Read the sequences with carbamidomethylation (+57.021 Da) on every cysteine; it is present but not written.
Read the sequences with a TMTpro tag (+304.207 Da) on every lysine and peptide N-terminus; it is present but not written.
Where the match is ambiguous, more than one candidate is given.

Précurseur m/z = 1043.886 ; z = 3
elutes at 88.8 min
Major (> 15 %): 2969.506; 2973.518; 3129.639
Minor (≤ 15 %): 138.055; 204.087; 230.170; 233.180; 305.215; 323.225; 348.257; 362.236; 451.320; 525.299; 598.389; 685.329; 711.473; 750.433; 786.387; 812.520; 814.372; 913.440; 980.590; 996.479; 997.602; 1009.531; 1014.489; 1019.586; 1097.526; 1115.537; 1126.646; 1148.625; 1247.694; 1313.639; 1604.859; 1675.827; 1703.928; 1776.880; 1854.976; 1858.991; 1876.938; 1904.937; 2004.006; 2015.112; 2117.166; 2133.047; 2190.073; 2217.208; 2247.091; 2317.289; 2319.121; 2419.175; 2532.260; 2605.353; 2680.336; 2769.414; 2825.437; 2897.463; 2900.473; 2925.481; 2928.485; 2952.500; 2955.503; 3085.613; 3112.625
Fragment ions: -
Peptide: unidentified
Observed mass: 3128.636 Da

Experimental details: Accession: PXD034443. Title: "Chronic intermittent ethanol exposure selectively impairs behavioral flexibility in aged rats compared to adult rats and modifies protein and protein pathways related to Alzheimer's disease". Organism(s): Rattus norvegicus. Recorded for this sample: material: hippocampus; time: aged (70 weeks old at start); tmt mix: ethanol gavage and water gavage rats; fraction: 4. For digestion, trypsin was used. Source instrument: Q Exactive HF.